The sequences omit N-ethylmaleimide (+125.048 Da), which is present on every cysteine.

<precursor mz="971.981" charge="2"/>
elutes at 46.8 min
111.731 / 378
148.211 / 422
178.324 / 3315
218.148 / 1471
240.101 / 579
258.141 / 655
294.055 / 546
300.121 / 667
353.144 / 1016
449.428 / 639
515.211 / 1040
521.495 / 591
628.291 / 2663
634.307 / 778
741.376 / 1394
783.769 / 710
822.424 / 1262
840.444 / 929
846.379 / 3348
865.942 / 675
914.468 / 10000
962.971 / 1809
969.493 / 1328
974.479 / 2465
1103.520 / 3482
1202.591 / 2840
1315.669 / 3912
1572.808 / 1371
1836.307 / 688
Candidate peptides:
- DPSASGILVEKPDATEDAK (prob. 0.99)
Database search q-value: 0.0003
Stretches of unproven order: S5-G6, P12-D13, A14-D17, A18-K19
Labelled peaks:
914.468	y18²⁺
1315.669	y12
1103.520	y10
846.379	y8
1202.591	y11
628.291	b7
974.479	y9
962.971	precursor-H2O²⁺
218.148	y2
741.376	b8
1572.808	y15
969.493	b10
822.424	y16²⁺
515.211	b6
353.144	b4-H2O
840.444	b9
634.307	y6
865.942	y17²⁺
300.121	b3

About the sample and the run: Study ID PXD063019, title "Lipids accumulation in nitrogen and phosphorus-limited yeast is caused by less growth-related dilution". The study covers Yarrowia lipolytica and Rhodotorula toruloides. Experimental condition: strain: IFO0880; material: cells; method: label-free data-dependent acquisition, Orbitrap Fusion Lumos. The sample was digested using trypsin. Ion dissociation was performed by HCD.